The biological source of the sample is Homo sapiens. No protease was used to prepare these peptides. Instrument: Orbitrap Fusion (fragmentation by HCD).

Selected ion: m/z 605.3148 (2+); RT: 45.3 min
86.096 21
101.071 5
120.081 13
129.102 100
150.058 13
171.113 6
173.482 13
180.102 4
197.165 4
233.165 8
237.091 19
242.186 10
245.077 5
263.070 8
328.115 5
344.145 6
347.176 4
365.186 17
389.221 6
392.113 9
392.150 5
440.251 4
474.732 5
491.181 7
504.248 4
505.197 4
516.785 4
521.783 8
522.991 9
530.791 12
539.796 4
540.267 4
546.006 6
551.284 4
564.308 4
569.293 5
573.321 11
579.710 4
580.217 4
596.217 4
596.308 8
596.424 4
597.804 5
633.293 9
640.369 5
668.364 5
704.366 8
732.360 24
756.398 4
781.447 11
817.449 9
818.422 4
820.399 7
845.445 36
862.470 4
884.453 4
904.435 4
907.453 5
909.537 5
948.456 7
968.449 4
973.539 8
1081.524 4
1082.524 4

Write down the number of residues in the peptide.
Peptide length = 10 residues.

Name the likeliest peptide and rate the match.
KLM[Oxidation]DEVIKSM
Confidence: 99%

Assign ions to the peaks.
150.058 -> y1 | 237.091 -> y2 | 365.186 -> y3 | 968.449 -> y8 | 1081.524 -> y9 | 242.186 -> b2 | 389.221 -> b3 | 504.248 -> b4 | 633.293 -> b5 | 732.360 -> b6 | 845.445 -> b7 | 973.539 -> b8 | 530.791 -> b9++ | 347.176 -> y3-H2O | 440.251 -> b4-CH4SO | 569.293 -> b5-CH4SO | 668.364 -> b6-CH4SO | 781.447 -> b7-CH4SO | 909.537 -> b8-CH4SO | 521.783 -> b9-H2O++ | 704.366 -> a6 | 817.449 -> a7 | 596.308 -> prec-H2O++ | 344.145 -> int. DEV | 392.113 -> int. M[Oxidation]DE | 491.181 -> int. M[Oxidation]DEV | 505.197 -> int. LM[Oxidation]DE | 86.096 -> immonium L/I | 1082.524 -> y9 isotope

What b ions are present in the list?
b2, b3, b4, b5, b6, b7, b8 and b9.

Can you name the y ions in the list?
y1, y2, y3, y8 and y9.

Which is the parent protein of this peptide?
Exosome complex component RRP43 (EXOSC8, Q96B26), residues 264 to 273.